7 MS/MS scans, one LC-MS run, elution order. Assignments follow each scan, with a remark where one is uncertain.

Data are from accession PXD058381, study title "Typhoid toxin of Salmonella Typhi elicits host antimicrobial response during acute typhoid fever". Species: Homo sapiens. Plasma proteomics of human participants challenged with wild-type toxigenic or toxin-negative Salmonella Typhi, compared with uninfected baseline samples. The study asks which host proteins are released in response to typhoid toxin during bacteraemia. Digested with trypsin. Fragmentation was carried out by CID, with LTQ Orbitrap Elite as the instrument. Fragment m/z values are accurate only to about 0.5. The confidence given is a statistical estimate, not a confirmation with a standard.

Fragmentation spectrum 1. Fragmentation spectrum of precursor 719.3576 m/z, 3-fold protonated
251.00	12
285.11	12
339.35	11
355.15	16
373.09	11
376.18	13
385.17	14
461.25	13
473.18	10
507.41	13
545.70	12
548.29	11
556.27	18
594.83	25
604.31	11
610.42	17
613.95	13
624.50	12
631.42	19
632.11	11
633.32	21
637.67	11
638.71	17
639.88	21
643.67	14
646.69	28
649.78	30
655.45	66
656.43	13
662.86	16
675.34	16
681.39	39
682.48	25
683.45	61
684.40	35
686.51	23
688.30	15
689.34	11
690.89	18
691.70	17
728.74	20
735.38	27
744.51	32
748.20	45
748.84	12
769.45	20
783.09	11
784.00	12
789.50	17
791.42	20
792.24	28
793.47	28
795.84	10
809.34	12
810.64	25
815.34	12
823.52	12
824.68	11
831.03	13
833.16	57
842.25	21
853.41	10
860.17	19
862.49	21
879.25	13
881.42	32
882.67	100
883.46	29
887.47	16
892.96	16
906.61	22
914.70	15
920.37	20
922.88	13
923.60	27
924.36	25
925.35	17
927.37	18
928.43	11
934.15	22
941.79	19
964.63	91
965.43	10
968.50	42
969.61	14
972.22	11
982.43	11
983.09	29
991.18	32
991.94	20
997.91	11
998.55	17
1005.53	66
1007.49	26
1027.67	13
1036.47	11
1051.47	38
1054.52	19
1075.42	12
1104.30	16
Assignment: N(deam)LASRPYTFHSHGITYYK
Probability: 0.95
Other possibilities: nothing close
Protein match: Ceruloplasmin (CP, P00450); Observed mass: 2155.051 Da
Fragment annotation: y16 2+ at 964.63, b17 2+ at 1005.53, y8 at 968.50, y17 3+ at 681.39, b9 at 1051.47, y6 at 744.51, y7 at 881.42, b13 2+ at 735.38, b10 2+ at 594.83, y8 isotope at 969.61, y3 at 473.18

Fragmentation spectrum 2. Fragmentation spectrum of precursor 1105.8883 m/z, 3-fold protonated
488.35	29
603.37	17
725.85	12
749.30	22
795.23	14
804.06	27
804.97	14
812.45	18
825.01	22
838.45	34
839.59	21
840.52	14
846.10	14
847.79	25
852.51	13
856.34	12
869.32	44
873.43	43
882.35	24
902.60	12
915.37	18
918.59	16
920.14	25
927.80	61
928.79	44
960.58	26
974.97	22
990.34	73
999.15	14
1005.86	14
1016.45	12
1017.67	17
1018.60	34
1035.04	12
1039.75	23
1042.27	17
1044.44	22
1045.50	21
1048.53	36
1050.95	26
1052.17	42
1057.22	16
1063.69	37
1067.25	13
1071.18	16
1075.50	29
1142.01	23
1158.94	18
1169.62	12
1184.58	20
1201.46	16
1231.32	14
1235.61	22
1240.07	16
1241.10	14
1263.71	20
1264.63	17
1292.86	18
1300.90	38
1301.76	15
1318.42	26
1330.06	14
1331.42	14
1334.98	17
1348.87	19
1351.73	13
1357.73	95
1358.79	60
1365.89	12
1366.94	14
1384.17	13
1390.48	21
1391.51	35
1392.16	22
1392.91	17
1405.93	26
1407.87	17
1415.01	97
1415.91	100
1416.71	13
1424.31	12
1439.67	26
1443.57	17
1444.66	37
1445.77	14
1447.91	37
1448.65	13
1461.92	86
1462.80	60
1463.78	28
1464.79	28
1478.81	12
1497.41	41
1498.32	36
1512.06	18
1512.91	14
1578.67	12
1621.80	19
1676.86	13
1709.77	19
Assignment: KGHVLFRPTVSQQQSC(cam)PTC(cam)STSLLN(deam)GHFK
Probability: 0.80
Other possibilities: KGHVLFRPTVSQ(deam)QQSC(cam)PTC(cam)STSLLNGHFK (0.05)
The doubt is over which residue is modified.
Protein match: Inter-alpha-trypsin inhibitor heavy chain H1 (ITIH1, P19827); Observed mass: 3314.643 Da
Fragment annotation under the best match: b25 2+ at 1415.01, b16 2+ at 927.80, y26 2+ at 1497.41, b23 2+ at 1300.90, y25 2+ at 1447.91, y24 2+ at 1391.51, b7 at 838.45, y4 at 488.35, b14 2+ at 804.06, b25-H2O 2+ at 1405.93, b15 2+ at 847.79, b7 isotope at 839.59, y15 at 1709.77, b27 2+ at 1512.06, b26 2+ at 1443.57, y9 at 1017.67, y5 at 603.37, b8-NH3 or b16-H2O 2+ at 918.59, b13 at 1478.81, y12 at 1365.89

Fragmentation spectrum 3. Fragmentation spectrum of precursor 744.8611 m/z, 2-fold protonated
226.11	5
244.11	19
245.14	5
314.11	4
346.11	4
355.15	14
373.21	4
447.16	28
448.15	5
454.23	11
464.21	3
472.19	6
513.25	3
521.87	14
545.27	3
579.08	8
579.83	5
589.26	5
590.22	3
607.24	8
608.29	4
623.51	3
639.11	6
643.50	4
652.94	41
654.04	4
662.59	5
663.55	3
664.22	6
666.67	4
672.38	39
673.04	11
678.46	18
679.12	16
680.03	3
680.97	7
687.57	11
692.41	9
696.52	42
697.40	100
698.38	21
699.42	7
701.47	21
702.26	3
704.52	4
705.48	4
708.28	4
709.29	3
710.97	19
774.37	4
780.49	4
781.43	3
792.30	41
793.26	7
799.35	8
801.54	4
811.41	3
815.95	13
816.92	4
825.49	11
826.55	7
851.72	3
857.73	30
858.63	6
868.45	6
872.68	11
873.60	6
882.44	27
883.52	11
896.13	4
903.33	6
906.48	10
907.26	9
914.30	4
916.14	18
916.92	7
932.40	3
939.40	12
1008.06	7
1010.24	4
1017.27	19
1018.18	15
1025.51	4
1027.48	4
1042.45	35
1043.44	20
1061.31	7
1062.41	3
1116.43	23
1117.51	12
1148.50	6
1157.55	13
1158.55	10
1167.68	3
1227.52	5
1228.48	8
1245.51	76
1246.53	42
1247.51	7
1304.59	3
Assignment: PSFDC(cam)GKPQVEPK
Probability: 0.99
Other possibilities: nothing close
Protein match: Plasminogen (PLG, P00747); Observed mass: 1487.708 Da
Fragment annotation: y6 at 697.40, b11 at 1245.51, y12 2+ at 696.52, b11 isotope at 1246.53, y11 2+ at 652.94, b7 at 792.30, y9 at 1042.45, b4 at 447.16, y8 at 882.44, b10 at 1116.43, y6 isotope at 698.38, y9 isotope at 1043.44, y2 at 244.11, b9 at 1017.27, b9 isotope at 1018.18, y3-H2O at 355.15, y9 2+ at 521.87, y10 at 1157.55, b10 isotope at 1117.51, y4-H2O at 454.23, y8 isotope at 883.52, y7 at 825.49, y10 isotope at 1158.55, b5 at 607.24, b11-NH3 at 1228.48, b7 isotope at 793.26, y7 isotope at 826.55, b6 at 664.22, y4 at 472.19, y2-H2O at 226.11, b11-H2O at 1227.52, b4 isotope at 448.15, b5-H2O at 589.26, b3-H2O at 314.11, y3 at 373.21, b7-H2O at 774.37, y9-NH3 at 1025.51, b5 isotope at 608.29, y11 at 1304.59

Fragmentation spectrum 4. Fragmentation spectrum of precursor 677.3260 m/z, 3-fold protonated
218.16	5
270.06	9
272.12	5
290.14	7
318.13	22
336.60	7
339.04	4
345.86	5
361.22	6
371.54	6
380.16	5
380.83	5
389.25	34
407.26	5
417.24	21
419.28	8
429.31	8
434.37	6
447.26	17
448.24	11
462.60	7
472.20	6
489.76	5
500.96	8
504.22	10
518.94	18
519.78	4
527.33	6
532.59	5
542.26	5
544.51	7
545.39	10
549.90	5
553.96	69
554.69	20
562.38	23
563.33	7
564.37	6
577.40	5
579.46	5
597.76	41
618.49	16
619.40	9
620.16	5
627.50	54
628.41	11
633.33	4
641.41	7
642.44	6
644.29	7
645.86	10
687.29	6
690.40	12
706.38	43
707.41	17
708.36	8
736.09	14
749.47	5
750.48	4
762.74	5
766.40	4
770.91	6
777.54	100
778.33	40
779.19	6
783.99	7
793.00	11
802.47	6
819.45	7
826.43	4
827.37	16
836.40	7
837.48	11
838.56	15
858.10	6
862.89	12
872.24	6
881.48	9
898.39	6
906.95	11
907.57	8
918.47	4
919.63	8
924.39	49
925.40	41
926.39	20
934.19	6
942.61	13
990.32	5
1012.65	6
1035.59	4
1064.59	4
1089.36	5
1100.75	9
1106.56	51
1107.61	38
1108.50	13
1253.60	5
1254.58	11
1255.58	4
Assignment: RLYGSEAFATD(-h2o)FQDSAAAK
Probability: 0.65
Other possibilities: RLYGSEAFAT(-h2o)DFQDSAAAK (0.25)
The doubt is over which residue is modified.
Protein match: Alpha-1-antichymotrypsin (SERPINA3, P01011); Observed mass: 2028.956 Da
Fragment annotation under the best match: b7 at 777.54, y11 2+ at 553.96, y12 2+ at 627.50, y11 at 1106.56, b8 at 924.39, b6 at 706.38, b11 2+ at 597.76, y11 isotope at 1107.61, b7 2+ at 389.25, y6 at 562.38, y5 at 447.26, b6 isotope at 707.41, b15-NH3 2+ or b15-H2O 2+ at 827.37, y12-H2O 2+ at 618.49, b18 2+ at 942.61, y7 at 690.40, y8 at 837.48, b17 2+ at 906.95, y8 2+ at 419.28, y5-H2O at 429.31, y6 isotope at 563.33, y8-H2O at 819.45, y15 2+ at 770.91, b5 at 577.40, y12 at 1253.60, y2 at 218.16, y10 at 1035.59

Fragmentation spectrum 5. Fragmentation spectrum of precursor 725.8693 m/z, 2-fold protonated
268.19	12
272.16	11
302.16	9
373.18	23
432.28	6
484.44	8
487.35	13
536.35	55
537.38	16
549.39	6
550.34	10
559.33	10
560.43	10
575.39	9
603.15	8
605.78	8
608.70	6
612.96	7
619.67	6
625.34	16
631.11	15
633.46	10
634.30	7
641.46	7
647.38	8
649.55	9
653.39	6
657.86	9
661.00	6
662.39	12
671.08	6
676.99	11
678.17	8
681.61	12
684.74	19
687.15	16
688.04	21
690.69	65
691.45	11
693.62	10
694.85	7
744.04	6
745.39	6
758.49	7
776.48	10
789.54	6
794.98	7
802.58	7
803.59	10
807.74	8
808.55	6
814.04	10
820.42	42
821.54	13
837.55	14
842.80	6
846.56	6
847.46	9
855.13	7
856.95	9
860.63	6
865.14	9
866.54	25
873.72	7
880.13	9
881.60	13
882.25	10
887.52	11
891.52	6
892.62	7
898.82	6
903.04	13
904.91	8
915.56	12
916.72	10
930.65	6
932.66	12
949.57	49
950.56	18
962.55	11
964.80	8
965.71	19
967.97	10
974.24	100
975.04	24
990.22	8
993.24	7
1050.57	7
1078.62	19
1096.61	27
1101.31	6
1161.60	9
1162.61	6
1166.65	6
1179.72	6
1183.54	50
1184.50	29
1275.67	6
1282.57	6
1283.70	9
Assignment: APVSFENGIYTPR
Probability: 0.99
Other possibilities: nothing close
Protein match: Complement C2 (C2, P06681); Observed mass: 1449.724 Da
Fragment annotation: y12 2+ at 690.69, y4 at 536.35, y10 at 1183.54, y8 at 949.57, y7 at 820.42, y10 isotope at 1184.50, y9 at 1096.61, y3 at 373.18, b10 at 1078.62, y8 isotope at 950.56, y4 isotope at 537.38, y7 isotope at 821.54, b9 at 915.56, b3 at 268.19, y2 at 272.16, y5 at 649.55, b11-H2O at 1161.60, b5-H2O at 484.44, a10 at 1050.57, b7 at 745.39, y10-NH3 at 1166.65, b11 at 1179.72, y11 at 1282.57

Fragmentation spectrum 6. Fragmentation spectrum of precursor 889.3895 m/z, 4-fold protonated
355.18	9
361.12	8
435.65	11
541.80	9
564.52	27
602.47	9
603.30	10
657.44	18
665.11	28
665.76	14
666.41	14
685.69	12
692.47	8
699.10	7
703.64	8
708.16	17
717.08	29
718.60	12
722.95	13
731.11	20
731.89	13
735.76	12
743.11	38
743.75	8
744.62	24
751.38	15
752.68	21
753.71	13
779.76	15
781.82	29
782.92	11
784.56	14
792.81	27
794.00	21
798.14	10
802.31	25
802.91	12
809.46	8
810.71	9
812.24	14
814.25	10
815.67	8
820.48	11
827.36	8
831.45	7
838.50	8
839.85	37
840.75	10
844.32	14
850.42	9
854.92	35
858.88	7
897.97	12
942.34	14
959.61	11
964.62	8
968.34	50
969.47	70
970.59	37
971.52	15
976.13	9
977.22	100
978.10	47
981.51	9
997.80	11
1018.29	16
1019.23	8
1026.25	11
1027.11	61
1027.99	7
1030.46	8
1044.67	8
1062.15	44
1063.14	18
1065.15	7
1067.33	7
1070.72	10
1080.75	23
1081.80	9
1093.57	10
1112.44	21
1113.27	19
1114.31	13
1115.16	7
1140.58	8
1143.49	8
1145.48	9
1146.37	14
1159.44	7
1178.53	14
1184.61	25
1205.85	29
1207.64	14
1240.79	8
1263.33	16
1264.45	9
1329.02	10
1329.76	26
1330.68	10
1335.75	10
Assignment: QC(cam)RPNGMWDGETAVC(cam)DN(deam)GAGHC(cam)PNPGISLGAVR
Probability: 0.95
Other possibilities: nothing close
Protein match: Complement C2 (C2, P06681); Observed mass: 3553.529 Da
Fragment annotation: y19 2+ at 977.22, y21 2+ at 1062.15, y17 2+ at 839.85, y16 2+ at 781.82, y24 2+ at 1205.85, b12 2+ at 717.08, y22 2+ at 1112.44, y25 2+ at 1263.33, b11 2+ at 666.41, b7 at 844.32, y6 at 602.47, b9 at 1145.48, b7-NH3 at 827.36, y12 at 1240.79, b8 at 1030.46

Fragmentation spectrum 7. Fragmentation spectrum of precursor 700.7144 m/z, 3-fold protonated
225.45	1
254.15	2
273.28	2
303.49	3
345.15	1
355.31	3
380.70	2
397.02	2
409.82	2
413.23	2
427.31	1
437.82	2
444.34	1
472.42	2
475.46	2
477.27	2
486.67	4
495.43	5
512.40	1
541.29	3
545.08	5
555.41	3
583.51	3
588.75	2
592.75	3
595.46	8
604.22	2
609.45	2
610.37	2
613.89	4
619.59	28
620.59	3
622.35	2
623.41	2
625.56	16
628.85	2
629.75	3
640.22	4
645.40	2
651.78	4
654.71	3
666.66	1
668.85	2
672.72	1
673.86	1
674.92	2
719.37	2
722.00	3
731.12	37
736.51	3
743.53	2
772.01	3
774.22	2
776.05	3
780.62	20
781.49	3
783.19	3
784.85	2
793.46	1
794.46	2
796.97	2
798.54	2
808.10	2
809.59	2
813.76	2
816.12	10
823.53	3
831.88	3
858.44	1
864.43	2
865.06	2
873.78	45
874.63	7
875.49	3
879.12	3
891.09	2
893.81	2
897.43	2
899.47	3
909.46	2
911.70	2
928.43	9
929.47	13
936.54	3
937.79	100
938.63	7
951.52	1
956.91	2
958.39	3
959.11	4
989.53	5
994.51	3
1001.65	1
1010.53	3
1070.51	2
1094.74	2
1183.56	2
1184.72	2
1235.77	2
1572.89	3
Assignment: LIQDAVTGLTVN(deam)GQITGDKR
Probability: 0.90
Other possibilities: LIQDAVTGLTVNGQ(deam)ITGDKR (0.05)
The doubt is over which residue is modified.
Protein match: Inter-alpha-trypsin inhibitor heavy chain H3 (ITIH3, Q06033); Observed mass: 2099.121 Da
Fragment annotation under the best match: y18 2+ at 937.79, y17 2+ at 873.78, y14 2+ at 731.12, y18-H2O 3+ at 619.59, y15 2+ at 780.62, y18 3+ at 625.56, y18-NH3 2+ at 929.47, y16 2+ at 816.12, y18-H2O 2+ at 928.43, y11 2+ at 595.46, y9 2+ at 495.43, y9 at 989.53, y10 2+ at 545.08, b12 2+ at 613.89, b3 at 355.31, b18 2+ at 899.47, b5 at 541.29, b6-H2O at 622.35, b9 at 911.70, y8 2+ at 437.82, y4 at 475.46